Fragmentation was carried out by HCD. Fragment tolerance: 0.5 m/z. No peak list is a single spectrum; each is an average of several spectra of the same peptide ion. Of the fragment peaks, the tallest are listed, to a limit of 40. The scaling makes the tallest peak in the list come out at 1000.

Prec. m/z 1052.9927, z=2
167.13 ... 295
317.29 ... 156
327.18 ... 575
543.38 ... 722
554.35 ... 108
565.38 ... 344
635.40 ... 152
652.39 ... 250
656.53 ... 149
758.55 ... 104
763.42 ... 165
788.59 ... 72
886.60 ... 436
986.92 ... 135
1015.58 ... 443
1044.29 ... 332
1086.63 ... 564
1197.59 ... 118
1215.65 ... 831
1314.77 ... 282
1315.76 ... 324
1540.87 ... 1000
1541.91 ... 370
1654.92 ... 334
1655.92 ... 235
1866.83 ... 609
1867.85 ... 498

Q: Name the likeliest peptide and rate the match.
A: THPDNPEVEAEETLPEAAR (99%)

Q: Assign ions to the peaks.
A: 317.29 y3; 543.38 y5; 656.53 y6; 886.60 y8; 1015.58 y9; 1086.63 y10; 1215.65 y11; 1314.77 y12; 1540.87 y14; 1654.92 y15; 1866.83 y17; 565.38 b5; 1197.59 y11-H2O; 763.42 a7; 1044.29 precursor-H2O²⁺; 1541.91 y14 iso1; 1655.92 y15 iso1; 1867.85 y17 iso1